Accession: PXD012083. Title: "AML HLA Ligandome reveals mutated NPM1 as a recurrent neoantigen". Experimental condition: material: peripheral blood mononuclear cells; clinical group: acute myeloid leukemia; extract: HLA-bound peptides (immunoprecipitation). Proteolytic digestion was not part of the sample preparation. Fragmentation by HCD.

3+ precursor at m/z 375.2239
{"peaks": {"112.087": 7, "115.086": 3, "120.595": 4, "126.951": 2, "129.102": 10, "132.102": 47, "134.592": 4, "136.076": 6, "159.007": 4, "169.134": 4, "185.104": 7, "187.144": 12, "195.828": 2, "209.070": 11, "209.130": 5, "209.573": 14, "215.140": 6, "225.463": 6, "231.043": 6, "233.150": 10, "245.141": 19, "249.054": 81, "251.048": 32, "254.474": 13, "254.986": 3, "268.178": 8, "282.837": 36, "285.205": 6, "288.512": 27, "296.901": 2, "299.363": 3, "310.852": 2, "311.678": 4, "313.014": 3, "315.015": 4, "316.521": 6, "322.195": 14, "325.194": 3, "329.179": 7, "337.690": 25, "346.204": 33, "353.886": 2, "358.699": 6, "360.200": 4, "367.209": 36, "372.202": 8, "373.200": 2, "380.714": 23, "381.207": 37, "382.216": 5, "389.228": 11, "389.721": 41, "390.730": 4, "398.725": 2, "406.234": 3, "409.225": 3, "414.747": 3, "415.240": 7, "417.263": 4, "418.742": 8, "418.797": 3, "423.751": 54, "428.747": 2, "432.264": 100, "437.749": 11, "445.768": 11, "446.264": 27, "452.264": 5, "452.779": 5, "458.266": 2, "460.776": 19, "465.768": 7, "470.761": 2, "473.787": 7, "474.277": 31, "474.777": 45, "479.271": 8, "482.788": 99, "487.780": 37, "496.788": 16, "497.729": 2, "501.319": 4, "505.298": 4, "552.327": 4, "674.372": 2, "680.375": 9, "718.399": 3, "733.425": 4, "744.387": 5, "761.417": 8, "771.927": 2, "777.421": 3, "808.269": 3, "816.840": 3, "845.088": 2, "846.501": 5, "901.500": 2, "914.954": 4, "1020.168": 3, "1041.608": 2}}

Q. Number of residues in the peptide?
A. 9 residues long.

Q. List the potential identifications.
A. KRYSRSLTI
Certainty: 99%

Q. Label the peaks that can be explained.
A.
112.09 → immonium R-NH3
132.10 → y(1)
134.59 → b(2)-NH3^2
136.08 → immonium Y
215.14 → y(2)-H2O
233.15 → y(2)
268.18 → b(2)-NH3
285.21 → b(2)
337.69 → b(5)-NH3^2
346.20 → b(5)^2
380.71 → b(6)-H2O^2
381.21 → b(6)-NH3^2
389.72 → b(6)^2
437.75 → b(7)-NH3^2
446.26 → b(7)^2
487.78 → b(8)-H2O^2
496.79 → b(8)^2
674.37 → b(5)-NH3

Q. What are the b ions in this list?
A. b2, b5, b6, b7 and b8.